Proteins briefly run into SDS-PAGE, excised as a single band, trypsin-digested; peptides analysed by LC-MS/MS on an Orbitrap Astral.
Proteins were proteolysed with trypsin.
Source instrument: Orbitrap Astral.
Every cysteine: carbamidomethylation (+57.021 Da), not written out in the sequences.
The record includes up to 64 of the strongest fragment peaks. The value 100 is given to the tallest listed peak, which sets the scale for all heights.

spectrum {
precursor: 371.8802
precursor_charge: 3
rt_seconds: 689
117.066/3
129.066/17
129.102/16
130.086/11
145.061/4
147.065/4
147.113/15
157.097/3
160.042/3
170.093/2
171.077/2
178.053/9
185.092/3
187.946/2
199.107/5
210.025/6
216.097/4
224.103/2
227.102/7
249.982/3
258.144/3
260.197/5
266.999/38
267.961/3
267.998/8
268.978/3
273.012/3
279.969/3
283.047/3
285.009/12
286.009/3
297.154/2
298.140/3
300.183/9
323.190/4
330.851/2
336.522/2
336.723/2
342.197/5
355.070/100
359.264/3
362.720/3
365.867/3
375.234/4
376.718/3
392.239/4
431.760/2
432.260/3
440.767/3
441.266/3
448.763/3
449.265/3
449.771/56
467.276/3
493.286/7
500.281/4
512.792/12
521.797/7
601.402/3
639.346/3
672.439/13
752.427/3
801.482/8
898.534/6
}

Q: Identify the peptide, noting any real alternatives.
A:
1. AGSPEANKVIK	0.99

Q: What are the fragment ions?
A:
- 449.77: y8²⁺
- 129.07: b2
- 129.10: y1-H2O
- 147.11: y1
- 672.44: y6
- 512.79: y10-H2O²⁺
- 130.09: y1-NH3
- 300.18: y8³⁺
- 801.48: y7
- 493.29: y9²⁺
- 521.80: y10²⁺
- 898.53: y8
- 260.20: y2
- 216.10: b3
- 392.24: y7-H2O²⁺
- 359.26: y3
- 639.35: int. PEANKV
- 601.40: y5
- 298.14: int. PEA
- 440.77: y8-H2O²⁺
- 336.72: y6²⁺